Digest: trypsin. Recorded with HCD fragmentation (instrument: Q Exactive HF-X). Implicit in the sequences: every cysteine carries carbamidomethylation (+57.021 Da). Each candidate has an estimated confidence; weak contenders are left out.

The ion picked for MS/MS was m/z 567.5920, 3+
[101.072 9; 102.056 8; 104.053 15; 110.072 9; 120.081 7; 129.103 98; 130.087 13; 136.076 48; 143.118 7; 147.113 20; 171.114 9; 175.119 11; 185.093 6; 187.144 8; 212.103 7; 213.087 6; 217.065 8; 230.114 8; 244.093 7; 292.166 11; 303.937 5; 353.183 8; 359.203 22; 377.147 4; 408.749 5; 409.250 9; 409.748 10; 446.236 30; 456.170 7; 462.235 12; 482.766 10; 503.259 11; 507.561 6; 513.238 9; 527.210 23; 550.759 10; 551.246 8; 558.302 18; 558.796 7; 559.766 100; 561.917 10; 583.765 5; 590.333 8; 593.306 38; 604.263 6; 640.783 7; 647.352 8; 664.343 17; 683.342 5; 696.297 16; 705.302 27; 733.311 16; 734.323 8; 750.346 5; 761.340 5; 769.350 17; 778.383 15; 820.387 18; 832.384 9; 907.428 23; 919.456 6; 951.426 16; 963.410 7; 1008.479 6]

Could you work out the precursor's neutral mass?
Computed: 1699.754 Da. Method: (m/z − 1.00728) × 3.

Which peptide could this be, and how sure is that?
YKENSQMDDKWEK
Assignment confidence: 99%

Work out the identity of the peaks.
m/z 129.103: y1-18
m/z 136.076: Y immonium
m/z 705.302: y11(2+)
m/z 147.113: y1
m/z 820.387: y6
m/z 769.350: y12(2+)
m/z 696.297: y11-18(2+)
m/z 733.311: b6-17
m/z 951.426: y7
m/z 104.053: M immonium
m/z 130.087: y1-17
m/z 462.235: y3
m/z 292.166: b2
m/z 561.917: precursor-17(3+)
m/z 513.238: y12(3+)
m/z 101.072: Q immonium
m/z 353.183: y5(2+)
m/z 102.056: E immonium
m/z 590.333: y4
m/z 640.783: y10(2+)
m/z 750.346: b6
m/z 583.765: y9(2+)